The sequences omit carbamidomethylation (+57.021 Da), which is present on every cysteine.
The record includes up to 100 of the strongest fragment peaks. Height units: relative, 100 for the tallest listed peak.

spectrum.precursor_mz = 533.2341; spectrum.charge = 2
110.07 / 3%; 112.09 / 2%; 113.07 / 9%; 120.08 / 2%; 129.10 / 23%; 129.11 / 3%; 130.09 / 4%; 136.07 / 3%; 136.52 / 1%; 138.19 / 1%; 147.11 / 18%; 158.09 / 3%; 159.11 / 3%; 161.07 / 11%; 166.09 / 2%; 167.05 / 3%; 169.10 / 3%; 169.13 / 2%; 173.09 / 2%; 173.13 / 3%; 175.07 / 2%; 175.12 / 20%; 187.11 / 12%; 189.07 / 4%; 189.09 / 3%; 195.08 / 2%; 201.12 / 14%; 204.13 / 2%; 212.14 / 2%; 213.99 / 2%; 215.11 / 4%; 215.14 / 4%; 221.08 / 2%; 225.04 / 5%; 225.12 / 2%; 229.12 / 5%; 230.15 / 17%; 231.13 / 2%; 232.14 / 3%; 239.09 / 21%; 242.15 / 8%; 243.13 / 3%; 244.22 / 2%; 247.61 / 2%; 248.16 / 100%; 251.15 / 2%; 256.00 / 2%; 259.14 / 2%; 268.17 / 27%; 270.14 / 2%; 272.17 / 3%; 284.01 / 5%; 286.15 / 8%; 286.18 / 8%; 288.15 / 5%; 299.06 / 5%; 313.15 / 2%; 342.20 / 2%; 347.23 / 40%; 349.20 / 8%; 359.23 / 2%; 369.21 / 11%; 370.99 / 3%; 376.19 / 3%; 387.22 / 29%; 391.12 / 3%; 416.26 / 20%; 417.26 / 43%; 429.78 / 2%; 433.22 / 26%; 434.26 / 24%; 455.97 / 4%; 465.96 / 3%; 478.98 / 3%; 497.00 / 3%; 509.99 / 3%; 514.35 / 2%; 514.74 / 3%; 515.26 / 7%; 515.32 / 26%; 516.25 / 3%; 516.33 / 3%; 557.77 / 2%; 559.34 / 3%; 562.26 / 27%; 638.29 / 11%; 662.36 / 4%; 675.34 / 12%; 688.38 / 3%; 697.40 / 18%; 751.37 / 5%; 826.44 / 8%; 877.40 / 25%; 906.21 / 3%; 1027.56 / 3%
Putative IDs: {"GMSDLEGSGGR": "99%"}
Modifications: none
Molecular formula: C40H68N14O18S
Calculated mass: 1064.4557 Da
Mass error: -1.9 ppm
Intensity explained: 18%
Protein's organism: Homo sapiens
Neutral mass: 1064.454 Da
Order taken from the database: G1-M2, S3-D4, S8-G9
Peaks accounted for: 175.12 = y1+; 232.14 = y2+; 376.19 = y4+; 433.22 = y5+; 562.26 = y6+; 675.34 = y7+; 877.40 = y9+; 189.07 = b2+; 391.12 = b4+; 158.09 = y1-NH3+; 215.11 = y2-NH3+; 161.07 = a2+; 112.09 = imm R-NH3

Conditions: Organism: Homo sapiens. Method used for fragmentation: HCD.